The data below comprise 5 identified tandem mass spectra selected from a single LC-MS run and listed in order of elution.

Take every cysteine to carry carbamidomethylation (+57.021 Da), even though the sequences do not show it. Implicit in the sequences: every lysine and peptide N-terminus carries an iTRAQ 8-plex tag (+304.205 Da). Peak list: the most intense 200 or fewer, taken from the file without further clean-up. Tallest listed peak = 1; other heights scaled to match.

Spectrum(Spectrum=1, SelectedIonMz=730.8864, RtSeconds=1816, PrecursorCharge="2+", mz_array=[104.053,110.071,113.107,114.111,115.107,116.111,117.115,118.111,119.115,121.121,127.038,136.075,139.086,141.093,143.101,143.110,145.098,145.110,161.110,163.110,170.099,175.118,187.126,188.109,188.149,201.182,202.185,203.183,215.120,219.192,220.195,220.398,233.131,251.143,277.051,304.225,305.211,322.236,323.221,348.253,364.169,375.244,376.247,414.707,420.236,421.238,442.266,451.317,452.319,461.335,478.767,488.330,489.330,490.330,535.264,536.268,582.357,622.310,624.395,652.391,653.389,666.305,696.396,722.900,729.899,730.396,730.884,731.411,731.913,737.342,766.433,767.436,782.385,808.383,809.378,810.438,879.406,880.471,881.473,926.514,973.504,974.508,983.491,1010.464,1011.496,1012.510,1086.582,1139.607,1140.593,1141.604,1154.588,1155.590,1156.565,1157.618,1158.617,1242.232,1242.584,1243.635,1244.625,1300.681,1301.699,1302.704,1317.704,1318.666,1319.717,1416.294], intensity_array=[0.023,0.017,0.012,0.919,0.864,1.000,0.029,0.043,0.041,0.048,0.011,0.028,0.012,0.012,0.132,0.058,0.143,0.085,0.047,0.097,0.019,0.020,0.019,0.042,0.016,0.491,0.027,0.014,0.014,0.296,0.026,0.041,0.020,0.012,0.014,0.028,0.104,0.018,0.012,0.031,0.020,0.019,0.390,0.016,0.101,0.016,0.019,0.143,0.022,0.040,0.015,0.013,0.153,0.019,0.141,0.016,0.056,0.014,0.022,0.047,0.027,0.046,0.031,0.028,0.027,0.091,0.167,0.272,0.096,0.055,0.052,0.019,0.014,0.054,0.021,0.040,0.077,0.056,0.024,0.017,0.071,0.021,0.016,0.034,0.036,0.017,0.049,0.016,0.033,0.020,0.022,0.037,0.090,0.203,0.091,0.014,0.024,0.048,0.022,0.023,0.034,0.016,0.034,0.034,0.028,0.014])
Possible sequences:
1. DDMAAAMK, probability 99%
Calculated monoisotopic mass: 1459.7624 Da | Precursor error: -2.9 ppm | Share of listed intensity explained: 48% | Measured neutral mass: 1459.758 Da | Cleavage: one end was not made by the enzyme | Stretches of unproven order: none
Peak annotations: imm. M 104.05 | reporter ion 113.11 | reporter ion 114.11 | reporter ion 115.11 | reporter ion 116.11 | reporter ion 117.12 | reporter ion 118.11 | reporter ion 119.12 | reporter ion 121.12 | whole tag 305.21 | b1 420.24 | b1 isotope 421.24 | y1 451.32 | y1 isotope 452.32 | b2 535.26 | b2 isotope 536.27 | y2 582.36 | b3 666.31 | prec 2+ 730.88 | b4 737.34 | b5 808.38 | b6 879.41 | y6 926.51 | b7 1010.46

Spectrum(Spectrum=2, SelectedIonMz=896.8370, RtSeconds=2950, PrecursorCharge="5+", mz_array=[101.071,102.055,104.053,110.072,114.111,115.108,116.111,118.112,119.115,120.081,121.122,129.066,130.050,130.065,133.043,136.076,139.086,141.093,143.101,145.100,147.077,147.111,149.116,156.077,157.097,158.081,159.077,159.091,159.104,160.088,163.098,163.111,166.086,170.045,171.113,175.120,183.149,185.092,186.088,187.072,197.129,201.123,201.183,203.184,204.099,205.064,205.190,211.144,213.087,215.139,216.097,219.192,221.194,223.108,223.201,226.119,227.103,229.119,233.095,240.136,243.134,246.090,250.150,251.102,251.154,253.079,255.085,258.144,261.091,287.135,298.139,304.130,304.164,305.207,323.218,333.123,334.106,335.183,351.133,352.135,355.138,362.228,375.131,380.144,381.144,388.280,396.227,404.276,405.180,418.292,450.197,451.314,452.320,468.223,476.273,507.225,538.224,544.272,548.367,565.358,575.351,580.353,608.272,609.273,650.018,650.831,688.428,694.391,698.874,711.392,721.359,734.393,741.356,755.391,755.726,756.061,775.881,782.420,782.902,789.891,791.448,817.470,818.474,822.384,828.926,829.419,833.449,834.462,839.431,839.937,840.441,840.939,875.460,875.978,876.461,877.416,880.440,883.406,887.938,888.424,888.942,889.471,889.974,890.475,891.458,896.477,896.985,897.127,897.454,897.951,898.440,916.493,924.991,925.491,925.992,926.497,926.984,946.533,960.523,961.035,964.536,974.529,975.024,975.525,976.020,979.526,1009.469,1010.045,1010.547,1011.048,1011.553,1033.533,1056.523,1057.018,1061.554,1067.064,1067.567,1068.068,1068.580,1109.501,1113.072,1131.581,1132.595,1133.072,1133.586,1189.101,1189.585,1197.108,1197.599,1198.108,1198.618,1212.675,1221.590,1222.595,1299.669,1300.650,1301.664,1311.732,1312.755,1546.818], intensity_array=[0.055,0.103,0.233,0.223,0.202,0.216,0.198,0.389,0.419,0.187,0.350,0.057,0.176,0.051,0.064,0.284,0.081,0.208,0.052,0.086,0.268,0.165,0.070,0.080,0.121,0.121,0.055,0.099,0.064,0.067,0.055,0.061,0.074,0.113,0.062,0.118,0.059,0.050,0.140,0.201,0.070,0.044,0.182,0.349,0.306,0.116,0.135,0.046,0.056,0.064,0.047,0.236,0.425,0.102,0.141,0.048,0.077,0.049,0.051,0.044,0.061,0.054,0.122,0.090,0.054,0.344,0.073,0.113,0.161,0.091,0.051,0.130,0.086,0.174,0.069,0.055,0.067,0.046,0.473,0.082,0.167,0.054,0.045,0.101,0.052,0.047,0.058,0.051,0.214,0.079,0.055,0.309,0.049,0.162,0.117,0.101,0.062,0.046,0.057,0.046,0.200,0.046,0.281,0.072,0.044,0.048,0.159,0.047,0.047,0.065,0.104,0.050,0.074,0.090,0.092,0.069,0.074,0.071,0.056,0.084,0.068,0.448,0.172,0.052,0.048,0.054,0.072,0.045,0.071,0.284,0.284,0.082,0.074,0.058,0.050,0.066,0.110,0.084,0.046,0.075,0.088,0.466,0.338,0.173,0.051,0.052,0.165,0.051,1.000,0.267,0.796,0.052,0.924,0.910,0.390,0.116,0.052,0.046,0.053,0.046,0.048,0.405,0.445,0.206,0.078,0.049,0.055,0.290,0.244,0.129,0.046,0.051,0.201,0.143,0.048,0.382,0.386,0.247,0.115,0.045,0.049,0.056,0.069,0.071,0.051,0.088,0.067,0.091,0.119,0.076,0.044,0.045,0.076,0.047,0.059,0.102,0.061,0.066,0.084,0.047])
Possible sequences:
1. GNVLEPQGIVHDDVAVANMEMECDNGKEVITGVM[+15.9949]GQ, probability 99%
Calculated monoisotopic mass: 4479.1640 Da | Precursor error: -3.4 ppm | Share of listed intensity explained: 55% | Measured neutral mass: 4479.149 Da | Cleavage: one end was not made by the enzyme | Stretches of unproven order: P6-I9, V10-D12, M21-V29
Peak annotations: imm. Q 101.07 | imm. E 102.06 | imm. M 104.05 | imm. H 110.07 | reporter ion 114.11 | reporter ion 115.11 | reporter ion 116.11 | reporter ion 118.11 | reporter ion 119.12 | reporter ion 121.12 | y1-H2O 129.07 | y1-NH3 130.05 | imm. C(cam) 133.04 | y1 147.08 | GV internal 157.10 | TG internal 159.08 | GI internal 171.11 | y2-H2O 186.09 | y2-NH3 187.07 | IT-H2O internal 197.13 | EV-CO internal 201.12 | y2 204.10 | M[+15.9949]G internal 205.06 | IT internal 215.14 | PQ internal 226.12 | EP internal 227.10 | EV internal 229.12 | ME-CO internal 233.10 | TGV-H2O internal 240.14 | LE internal 243.13 | NM internal 246.09 | TGV internal 258.14 | ME internal 261.09 | y3-CH4SO 287.14 | GVM[+15.9949] internal 304.13 | y3-H2O 333.12 | y3-NH3 334.11 | y3 351.13 | y3 isotope 352.14 | b1 362.23 | NME internal 375.13 | PQGI internal 396.23 | TGVM[+15.9949] internal 405.18 | y4 450.20 | b2 476.27 | y5 507.23 | y6-CH4SO 544.27 | b3 575.35 | y6 608.27 | y6 isotope 609.27 | b4 688.43 | y11-NH3 2+ 711.39 | y7 721.36 | b12 2+ 782.42 | b5 817.47 | b5 isotope 818.47 | b13 2+ 839.94 | b13 2+ isotope 840.44 | b13 2+ 2nd isotope 840.94 | b14 2+ 889.47 | b14 2+ isotope 889.97 | b14 2+ 2nd isotope 890.48 | b15-NH3 2+ 916.49 | b15 2+ 924.99 | b15 2+ isotope 925.49 | b15 2+ 2nd isotope 925.99 | b15 2+ 3rd isotope 926.50 | b16 2+ 974.53 | b16 2+ isotope 975.02 | b16 2+ 2nd isotope 975.53 | b16 2+ 3rd isotope 976.02 | b17 2+ 1010.05 | b17 2+ isotope 1010.55 | b17 2+ 2nd isotope 1011.05 | b17 2+ 3rd isotope 1011.55 | b18 2+ 1067.06 | b18 2+ isotope 1067.57 | b18 2+ 2nd isotope 1068.07 | b19 2+ 1132.60 | b20 2+ 1197.11 | b9 1212.68 | b12-NH3 1546.82

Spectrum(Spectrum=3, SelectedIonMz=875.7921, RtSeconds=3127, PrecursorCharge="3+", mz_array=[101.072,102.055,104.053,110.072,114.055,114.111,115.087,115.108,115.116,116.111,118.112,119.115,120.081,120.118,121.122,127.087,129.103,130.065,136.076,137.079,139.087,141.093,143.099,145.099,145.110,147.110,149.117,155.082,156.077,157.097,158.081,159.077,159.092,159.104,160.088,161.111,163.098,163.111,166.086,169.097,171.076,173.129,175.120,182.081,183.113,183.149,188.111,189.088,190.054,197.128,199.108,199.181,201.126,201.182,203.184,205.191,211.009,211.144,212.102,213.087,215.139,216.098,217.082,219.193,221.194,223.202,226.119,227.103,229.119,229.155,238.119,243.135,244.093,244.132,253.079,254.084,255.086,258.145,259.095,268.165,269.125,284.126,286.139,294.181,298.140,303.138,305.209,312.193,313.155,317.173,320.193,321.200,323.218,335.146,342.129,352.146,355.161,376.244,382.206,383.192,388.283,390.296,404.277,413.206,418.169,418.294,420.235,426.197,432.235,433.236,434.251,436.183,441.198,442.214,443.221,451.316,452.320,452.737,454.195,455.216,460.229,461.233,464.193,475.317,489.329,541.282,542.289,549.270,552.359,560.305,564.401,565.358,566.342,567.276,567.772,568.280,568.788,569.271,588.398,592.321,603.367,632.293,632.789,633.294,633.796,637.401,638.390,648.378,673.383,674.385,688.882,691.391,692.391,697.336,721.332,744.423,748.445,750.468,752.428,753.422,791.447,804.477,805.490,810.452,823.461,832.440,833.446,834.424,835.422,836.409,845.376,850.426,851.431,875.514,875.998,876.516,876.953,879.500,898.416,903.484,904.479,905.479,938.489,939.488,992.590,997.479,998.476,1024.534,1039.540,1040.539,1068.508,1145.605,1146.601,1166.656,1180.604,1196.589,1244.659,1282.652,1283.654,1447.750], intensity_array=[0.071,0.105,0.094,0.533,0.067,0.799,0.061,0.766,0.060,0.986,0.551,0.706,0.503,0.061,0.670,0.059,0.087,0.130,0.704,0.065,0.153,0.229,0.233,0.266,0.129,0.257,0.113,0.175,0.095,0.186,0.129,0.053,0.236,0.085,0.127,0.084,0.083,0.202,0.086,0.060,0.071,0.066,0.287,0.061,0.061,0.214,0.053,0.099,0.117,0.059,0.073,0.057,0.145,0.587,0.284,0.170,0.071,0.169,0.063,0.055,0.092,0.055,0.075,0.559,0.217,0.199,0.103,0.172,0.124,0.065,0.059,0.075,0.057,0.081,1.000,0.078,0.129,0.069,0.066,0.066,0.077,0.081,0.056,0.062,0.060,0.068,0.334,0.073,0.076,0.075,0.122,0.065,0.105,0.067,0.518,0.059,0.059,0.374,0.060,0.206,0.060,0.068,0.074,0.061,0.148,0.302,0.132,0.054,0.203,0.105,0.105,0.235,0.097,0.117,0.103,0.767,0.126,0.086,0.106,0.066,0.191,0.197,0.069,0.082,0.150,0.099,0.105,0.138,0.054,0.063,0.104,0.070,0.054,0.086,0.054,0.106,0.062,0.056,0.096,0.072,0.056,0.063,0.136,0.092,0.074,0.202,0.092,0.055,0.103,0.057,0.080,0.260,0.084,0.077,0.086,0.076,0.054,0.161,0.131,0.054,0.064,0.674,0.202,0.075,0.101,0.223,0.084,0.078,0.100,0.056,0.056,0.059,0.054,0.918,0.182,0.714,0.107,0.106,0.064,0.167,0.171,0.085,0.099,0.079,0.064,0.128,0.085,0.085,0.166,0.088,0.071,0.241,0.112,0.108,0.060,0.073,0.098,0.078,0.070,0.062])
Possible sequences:
1. ASEVLPEDVVSGVTDAN[+0.9840]WK, probability 98%
Calculated monoisotopic mass: 2624.3795 Da | Precursor error: -9.5 ppm | Share of listed intensity explained: 29% | Measured neutral mass: 2624.354 Da | Stretches of unproven order: S2-E3, P6-D8, S11-V13
Peak annotations: imm. E 102.06 | reporter ion 114.11 | reporter ion 115.11 | reporter ion 115.12 | reporter ion 116.11 | reporter ion 118.11 | reporter ion 119.12 | reporter ion 120.12 | reporter ion 121.12 | imm. W 159.09 | b1 376.24 | y1 451.32 | y1 isotope 452.32 | y5-NH3 2+ 461.23 | b3 592.32 | y2 637.40 | b4-H2O 673.38 | b4-H2O isotope 674.39 | b4 691.39 | b4 isotope 692.39 | y3 752.43 | b5 804.48 | y4 823.46 | y5 938.49 | y5 isotope 939.49 | y6 1039.54 | y6 isotope 1040.54 | b8 1145.61 | b8 isotope 1146.60 | b9 1244.66 | y9 1282.65 | y9 isotope 1283.65

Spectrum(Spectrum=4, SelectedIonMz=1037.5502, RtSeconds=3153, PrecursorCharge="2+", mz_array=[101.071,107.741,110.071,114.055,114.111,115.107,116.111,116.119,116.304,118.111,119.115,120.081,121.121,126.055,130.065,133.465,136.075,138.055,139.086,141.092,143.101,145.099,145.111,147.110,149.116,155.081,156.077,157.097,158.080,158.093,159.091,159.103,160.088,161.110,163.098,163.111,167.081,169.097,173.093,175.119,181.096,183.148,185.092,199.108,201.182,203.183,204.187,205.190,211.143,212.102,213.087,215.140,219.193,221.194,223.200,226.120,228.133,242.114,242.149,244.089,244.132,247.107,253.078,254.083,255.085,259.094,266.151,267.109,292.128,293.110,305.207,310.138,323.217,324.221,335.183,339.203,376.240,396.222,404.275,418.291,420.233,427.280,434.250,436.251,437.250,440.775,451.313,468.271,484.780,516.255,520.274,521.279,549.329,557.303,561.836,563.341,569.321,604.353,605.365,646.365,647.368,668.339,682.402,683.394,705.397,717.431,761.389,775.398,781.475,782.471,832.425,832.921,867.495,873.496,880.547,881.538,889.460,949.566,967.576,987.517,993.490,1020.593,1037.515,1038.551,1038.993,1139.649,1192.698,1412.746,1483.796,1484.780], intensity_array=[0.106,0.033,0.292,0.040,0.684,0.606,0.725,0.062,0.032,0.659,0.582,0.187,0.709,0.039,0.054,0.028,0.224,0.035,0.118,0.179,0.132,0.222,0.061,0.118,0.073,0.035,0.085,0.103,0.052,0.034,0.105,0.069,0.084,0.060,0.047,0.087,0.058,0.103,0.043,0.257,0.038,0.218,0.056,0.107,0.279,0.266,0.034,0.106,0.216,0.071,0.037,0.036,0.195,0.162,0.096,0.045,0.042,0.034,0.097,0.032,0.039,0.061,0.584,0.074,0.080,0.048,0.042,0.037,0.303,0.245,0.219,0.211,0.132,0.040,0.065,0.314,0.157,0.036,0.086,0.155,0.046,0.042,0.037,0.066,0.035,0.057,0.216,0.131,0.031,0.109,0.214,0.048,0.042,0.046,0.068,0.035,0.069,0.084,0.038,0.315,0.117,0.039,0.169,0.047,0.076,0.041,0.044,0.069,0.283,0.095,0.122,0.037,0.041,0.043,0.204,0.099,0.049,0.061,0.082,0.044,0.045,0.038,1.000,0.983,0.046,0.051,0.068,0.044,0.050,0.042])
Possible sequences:
1. YTIVVSATASDAAPLQY, probability 99%
Calculated monoisotopic mass: 2073.0937 Da | Precursor error: -3.8 ppm | Share of listed intensity explained: 36% | Measured neutral mass: 2073.086 Da | Cleavage: one end was not made by the enzyme | Stretches of unproven order: A7-T8, A9-D11, P14-L15, Q16-Y17
Peak annotations: imm. Q 101.07 | reporter ion 114.11 | reporter ion 115.11 | reporter ion 116.11 | reporter ion 116.12 | reporter ion 118.11 | reporter ion 119.12 | reporter ion 121.12 | imm. Y 136.08 | y2-H2O 292.13 | y2-NH3 293.11 | y2 310.14 | b1 468.27 | y4 520.27 | y4 isotope 521.28 | b2 569.32 | b3 682.40 | b4 781.48 | b5 880.55 | b6-H2O 949.57 | b6 967.58 | b7-H2O 1020.59 | b8 1139.65 | b9-H2O 1192.70 | b11 1412.75 | b12 1483.80

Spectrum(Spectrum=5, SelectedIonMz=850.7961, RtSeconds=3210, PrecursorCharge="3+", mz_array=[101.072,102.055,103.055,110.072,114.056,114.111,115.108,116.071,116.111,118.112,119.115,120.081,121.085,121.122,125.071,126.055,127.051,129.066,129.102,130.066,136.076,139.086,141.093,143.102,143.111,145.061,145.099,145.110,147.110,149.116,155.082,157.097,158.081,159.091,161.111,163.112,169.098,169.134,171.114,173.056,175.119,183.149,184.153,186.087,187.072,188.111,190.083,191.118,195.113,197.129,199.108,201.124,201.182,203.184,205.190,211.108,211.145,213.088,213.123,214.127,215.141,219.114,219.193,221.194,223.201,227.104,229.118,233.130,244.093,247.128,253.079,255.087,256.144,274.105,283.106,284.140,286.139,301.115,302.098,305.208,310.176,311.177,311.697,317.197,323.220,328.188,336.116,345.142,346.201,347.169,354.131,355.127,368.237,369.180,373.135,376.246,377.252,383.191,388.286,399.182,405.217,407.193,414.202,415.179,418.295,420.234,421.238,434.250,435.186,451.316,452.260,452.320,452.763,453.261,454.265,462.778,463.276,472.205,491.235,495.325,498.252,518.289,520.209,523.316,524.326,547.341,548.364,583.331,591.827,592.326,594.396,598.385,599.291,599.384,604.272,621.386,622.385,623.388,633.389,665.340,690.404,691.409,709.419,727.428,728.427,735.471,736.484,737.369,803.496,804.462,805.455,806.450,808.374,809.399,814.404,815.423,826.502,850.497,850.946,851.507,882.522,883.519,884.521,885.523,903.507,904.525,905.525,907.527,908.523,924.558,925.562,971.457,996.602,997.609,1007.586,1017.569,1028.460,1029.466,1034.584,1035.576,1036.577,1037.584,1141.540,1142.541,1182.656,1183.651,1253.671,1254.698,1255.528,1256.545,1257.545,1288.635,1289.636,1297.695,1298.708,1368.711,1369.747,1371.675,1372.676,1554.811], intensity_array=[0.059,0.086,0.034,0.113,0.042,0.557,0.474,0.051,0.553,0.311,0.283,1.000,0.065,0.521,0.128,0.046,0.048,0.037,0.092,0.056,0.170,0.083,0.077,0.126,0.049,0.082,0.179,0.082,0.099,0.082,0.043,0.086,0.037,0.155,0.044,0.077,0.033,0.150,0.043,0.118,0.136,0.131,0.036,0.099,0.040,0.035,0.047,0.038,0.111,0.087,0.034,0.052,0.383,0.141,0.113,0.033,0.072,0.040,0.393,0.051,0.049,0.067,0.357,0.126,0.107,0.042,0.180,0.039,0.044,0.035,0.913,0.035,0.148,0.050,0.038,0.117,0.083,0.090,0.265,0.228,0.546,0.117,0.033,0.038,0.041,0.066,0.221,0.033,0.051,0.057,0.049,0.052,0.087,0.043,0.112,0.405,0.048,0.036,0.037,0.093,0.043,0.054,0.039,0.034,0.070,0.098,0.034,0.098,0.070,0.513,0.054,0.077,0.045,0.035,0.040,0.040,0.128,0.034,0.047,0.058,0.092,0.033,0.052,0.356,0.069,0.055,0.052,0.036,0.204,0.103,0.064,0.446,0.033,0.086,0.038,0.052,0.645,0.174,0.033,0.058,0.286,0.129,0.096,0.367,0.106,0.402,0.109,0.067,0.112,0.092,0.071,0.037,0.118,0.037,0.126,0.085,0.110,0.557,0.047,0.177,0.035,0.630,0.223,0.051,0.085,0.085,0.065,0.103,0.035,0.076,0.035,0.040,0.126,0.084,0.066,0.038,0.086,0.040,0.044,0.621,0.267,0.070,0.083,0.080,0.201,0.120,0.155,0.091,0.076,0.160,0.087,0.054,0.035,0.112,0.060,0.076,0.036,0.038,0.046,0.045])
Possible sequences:
1. AFVIDGQFAN[+0.9840]GEIGVEFK, probability 90%
Calculated monoisotopic mass: 2549.3627 Da | Precursor error: +1.5 ppm | Share of listed intensity explained: 42% | Measured neutral mass: 2549.366 Da | Stretches of unproven order: D5-G6, G11-E12
Peak annotations: imm. Q 101.07 | imm. E 102.06 | reporter ion 114.11 | reporter ion 115.11 | reporter ion 116.11 | reporter ion 118.11 | reporter ion 119.12 | reporter ion 121.12 | AN[+0.9840]G internal 244.09 | IDG internal 286.14 | DGQ internal 301.12 | N[+0.9840]GE internal 302.10 | VID internal 328.19 | QFA internal 347.17 | AN[+0.9840]GE internal 373.14 | b1 376.25 | b1 isotope 377.25 | N[+0.9840]GEI internal 415.18 | y1 451.32 | y1 isotope 452.32 | a2 495.33 | b2 523.32 | a3 594.40 | y2 598.39 | y2 isotope 599.38 | b3 622.39 | b3 isotope 623.39 | y3-H2O 709.42 | y3 727.43 | y3 isotope 728.43 | b4 735.47 | y4 826.50 | y5 883.52 | y5 isotope 884.52 | y5 2nd isotope 885.52 | b6 907.53 | b6 isotope 908.52 | y6 996.60 | y6 isotope 997.61 | a7 1007.59 | b7-H2O 1017.57 | b7 1035.58 | b7 isotope 1036.58 | b7 2nd isotope 1037.58 | b8 1182.66 | b8 isotope 1183.65 | b9 1253.67 | y9 1297.70 | y9 isotope 1298.71 | b10 1368.71

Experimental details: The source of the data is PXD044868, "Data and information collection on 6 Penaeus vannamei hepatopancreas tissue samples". Taxonomy: Penaeus vannamei. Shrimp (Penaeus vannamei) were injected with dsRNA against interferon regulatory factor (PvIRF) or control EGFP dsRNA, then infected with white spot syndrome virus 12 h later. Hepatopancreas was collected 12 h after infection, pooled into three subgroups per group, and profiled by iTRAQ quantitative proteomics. The sample: material: hepatopancreas; treatment: white spot syndrome virus infection; time: 12 h post infection. Protease: trypsin. Instrument: Q Exactive HF.